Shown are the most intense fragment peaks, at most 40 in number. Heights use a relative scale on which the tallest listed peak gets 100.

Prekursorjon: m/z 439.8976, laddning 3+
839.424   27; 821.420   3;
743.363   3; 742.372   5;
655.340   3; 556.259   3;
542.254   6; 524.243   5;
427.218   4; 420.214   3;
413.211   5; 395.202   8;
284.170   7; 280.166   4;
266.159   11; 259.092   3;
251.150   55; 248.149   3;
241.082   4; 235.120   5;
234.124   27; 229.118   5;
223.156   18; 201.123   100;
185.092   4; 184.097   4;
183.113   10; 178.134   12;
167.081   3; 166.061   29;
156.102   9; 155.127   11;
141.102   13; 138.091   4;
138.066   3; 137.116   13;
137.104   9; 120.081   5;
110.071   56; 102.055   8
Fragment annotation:
155.13,y1 +K[+8.0142]
284.17,y2 +E
413.21,y3 +E
542.25,y4 +E
655.34,y5 +L
742.37,y6 +S
839.42,y7 +P
420.21,y7++
229.12,b2 +DL
137.12,y1-H2O
266.16,y2-H2O
395.20,y3-H2O
524.24,y4-H2O
821.42,y7-H2O
201.12,a2
167.08,internal PS-H2O
185.09,internal PS
223.16,internal LH-CO
235.12,internal HP
241.08,internal EE-H2O
251.15,internal LH
259.09,internal EE
427.22,internal PSLE
556.26,internal PSLEE
102.06,immonium E
110.07,immonium H
Sequence: DLLHPSLEEEK[+8.0142] - almost certain
Chemical formula: C51[13C]6H92N12[15N]2O21 | Precursor error: +0.5 ppm | Intensity explained: 73% | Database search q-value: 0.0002 | Protein: Ribosomal protein eS27-like (RPS27L, Q71UM5) | Taxon: Homo sapiens | Neutral mass: 1316.671 Da

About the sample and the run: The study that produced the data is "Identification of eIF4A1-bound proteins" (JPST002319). Derived from Homo sapiens. Digestion was done with trypsin. Source instrument: Q Exactive.